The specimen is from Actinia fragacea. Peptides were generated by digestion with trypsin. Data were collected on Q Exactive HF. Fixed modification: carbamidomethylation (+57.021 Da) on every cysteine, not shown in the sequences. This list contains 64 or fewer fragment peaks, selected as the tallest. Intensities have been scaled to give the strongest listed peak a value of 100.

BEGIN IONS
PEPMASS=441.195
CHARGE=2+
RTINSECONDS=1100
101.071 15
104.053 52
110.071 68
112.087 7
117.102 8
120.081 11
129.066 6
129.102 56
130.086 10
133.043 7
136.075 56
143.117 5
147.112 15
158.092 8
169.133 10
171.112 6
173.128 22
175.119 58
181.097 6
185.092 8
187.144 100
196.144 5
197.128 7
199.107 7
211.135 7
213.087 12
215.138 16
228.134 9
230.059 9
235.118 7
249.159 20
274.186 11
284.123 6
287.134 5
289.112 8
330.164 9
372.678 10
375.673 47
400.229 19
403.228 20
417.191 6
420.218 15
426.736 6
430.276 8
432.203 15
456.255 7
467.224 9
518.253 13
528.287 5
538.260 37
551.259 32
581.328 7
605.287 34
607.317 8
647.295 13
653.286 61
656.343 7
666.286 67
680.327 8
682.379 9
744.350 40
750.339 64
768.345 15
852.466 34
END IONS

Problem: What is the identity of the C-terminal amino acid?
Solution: R = arginine.

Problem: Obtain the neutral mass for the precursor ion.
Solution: 880.375 Da; that is (m/z − 1.00728) times 2.

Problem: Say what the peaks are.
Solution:
y1	175.119
y3	467.224
y4	538.260
y5	653.286
y6	750.339
y6^2	375.673
y1-17	158.092
y2-17	287.134
PDA internal	284.123
imm. M	104.053
imm. R-17	112.087
imm. Y	136.075

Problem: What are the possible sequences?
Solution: MPDAYER (0.98)